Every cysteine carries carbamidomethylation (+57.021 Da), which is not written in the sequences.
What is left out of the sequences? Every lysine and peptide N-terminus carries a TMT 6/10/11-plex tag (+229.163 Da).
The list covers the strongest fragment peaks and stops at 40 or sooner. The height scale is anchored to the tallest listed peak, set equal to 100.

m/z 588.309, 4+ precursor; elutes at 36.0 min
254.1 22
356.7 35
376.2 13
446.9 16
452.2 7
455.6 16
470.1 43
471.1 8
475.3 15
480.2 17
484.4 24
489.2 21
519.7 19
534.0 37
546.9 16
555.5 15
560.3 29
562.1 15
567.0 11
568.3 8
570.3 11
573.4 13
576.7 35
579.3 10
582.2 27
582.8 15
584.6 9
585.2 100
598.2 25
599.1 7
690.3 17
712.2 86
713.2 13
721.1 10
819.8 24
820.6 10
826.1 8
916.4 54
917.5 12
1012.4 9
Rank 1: CAHNPTGVDPRPEQWK (confidence 0.99)
Mods: only the fixed ones | Formula: C97[13C]8H162N28[15N]2O29S | Matched intensity: 59% | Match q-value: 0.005 | Protein match: Aspartate aminotransferase, mitochondrial (Got2, P05202) | Organism: Mus musculus | Precursor neutral mass: 2349.207 Da | Termini: one end was not made by the enzyme
Ions assigned: y7^2 or y13^3 585.2, b4 712.2, y5 916.4, b8^2 534.0, b4^2 356.7, b9-18^2 582.2, b3 598.2, b7^2 484.4, y12^2 819.8, y3 690.3, y12^3 546.9, b6^2 455.6, b4 M+1 713.2, y1 376.2, y5 M+1 917.5, y10^2 721.1, b3 M+1 599.1

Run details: Organism(s): Mus musculus. The peptides come from proteins digested with trypsin. Fragmentation method: CID. Fragment m/z values are accurate only to about 0.5.